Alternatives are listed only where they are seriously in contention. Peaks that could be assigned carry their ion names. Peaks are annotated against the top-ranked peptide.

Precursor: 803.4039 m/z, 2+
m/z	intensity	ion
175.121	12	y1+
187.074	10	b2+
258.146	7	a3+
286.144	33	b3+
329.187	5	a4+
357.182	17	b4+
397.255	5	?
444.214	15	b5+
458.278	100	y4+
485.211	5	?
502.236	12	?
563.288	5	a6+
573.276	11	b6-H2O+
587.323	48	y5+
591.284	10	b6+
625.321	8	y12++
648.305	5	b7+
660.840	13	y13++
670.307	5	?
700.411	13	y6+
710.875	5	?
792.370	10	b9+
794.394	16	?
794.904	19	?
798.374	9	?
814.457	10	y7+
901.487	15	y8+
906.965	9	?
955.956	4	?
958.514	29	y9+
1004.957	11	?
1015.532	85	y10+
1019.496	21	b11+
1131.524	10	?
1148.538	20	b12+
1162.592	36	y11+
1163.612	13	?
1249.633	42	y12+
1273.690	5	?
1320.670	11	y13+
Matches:
1) GEVASFGGSNIEPSVR [high]
Elemental formula: C68H108N20O25; Mass error: +8.6 ppm; Bond coverage: 12 of 15; Taxon: Homo sapiens

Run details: The sample comes from Homo sapiens. Fragmentation mode: HCD.